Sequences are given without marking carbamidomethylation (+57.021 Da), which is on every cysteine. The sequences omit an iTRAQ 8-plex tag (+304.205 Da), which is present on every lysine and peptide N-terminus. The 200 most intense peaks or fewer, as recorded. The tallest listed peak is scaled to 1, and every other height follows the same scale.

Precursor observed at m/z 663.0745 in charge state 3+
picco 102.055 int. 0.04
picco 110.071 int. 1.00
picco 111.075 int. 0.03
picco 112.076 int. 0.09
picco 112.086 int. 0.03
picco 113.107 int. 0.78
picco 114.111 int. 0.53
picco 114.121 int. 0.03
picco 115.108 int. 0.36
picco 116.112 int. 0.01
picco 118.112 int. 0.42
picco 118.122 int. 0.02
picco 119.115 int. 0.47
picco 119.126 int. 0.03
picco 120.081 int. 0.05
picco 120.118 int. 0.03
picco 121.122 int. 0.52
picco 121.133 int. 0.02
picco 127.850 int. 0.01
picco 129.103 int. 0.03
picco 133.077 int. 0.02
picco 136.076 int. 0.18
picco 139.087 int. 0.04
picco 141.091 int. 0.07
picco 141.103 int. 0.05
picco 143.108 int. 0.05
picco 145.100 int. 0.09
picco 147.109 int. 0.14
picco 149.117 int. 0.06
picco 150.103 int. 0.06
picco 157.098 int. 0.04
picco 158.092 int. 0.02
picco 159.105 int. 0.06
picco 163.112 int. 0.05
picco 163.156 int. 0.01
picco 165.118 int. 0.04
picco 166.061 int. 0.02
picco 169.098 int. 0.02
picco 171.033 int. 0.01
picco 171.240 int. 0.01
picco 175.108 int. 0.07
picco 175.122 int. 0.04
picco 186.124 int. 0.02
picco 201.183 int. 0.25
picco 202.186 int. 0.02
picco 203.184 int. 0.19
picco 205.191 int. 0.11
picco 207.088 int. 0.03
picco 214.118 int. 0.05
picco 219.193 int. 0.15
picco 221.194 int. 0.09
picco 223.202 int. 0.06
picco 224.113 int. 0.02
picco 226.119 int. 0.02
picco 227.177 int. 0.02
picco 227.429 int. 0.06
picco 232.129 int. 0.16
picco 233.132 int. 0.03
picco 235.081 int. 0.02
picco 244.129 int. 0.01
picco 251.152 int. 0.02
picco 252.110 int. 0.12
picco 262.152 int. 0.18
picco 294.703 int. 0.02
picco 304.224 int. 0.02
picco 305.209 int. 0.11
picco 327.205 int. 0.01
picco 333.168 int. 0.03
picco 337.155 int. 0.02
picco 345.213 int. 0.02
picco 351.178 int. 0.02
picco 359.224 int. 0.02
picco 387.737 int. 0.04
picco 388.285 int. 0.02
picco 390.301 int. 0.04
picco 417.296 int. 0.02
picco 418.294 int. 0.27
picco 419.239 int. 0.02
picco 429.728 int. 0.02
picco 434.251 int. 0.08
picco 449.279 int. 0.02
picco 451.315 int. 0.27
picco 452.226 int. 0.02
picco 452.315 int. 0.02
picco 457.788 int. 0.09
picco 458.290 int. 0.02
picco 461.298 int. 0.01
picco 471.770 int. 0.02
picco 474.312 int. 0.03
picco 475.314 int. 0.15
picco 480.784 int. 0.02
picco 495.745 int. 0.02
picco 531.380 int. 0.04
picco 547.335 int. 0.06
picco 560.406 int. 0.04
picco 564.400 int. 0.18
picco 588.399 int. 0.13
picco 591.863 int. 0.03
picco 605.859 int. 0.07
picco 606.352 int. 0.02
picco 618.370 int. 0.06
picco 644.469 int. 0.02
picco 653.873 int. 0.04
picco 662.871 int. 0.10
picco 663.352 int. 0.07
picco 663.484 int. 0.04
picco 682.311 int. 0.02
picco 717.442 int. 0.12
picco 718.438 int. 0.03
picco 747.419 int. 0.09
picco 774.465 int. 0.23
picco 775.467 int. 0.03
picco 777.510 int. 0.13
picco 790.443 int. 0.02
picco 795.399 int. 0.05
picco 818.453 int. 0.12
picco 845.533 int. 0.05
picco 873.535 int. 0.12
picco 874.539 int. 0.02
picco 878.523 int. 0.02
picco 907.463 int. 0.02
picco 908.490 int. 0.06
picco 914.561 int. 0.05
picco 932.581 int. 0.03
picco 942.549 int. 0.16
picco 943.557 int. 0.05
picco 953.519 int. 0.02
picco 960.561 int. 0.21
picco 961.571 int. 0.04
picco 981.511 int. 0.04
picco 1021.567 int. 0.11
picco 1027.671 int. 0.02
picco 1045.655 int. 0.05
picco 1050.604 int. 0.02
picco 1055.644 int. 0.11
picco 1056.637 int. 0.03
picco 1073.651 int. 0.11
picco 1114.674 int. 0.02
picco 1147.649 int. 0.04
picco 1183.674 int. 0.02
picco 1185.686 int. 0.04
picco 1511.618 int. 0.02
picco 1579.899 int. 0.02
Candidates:
  LGIEGVSLHNVLK - 99%
Chemical formula: C76[13C]14H155N23[15N]2O24; Calculated mass: 1986.2087 Da; Precursor mass error: -3.5 ppm
Ion assignments: imm E 102.055; imm H 110.071; imm H isotope 111.075; reporter ion 113.107; reporter ion 114.111; reporter ion 114.121; reporter ion 115.108; reporter ion 116.112; reporter ion 118.112; reporter ion 118.122; reporter ion 119.115; reporter ion 120.118; reporter ion 121.122; int(GV-CO) 129.103; int(GV) 157.098; int(NV-CO) 186.124; int(NV) 214.118; int(HN-CO) 224.113; int(GVS-H2O) 226.119; int(GVS) 244.129; int(HN) 252.110; intact tag 305.209; int(HNV) 351.178; a1+ 390.301; b1+ 418.294; y5-NH3++ 449.279; y1+ 451.315; int(SLHN) 452.226; y1+ isotope 452.315; y5++ 457.788; y5++ isotope 458.290; b2+ 475.314; a3+ 560.406; y2+ 564.400; b3+ 588.399; b9++ 605.859; b10-H2O++ 653.873; b4+ 717.442; b5+ 774.465; b5+ isotope 775.467; y4+ 777.510; a6+ 845.533; b6+ 873.535; b6+ isotope 874.539; y5+ 914.561; b7-H2O+ 942.549; b7-H2O+ isotope 943.557; b7+ 960.561; b7+ isotope 961.571; a8+ 1045.655; b8-H2O+ 1055.644; b8+ 1073.651; y7+ 1114.674

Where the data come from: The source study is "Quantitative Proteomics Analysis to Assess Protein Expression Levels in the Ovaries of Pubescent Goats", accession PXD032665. Source species: Capra hircus. Conditions of this sample: strain: Anhui white goat; material: ovary; itraq mix: prepubertal and pubertal ovaries. The digest was prepared with trypsin. Source instrument: Q Exactive HF.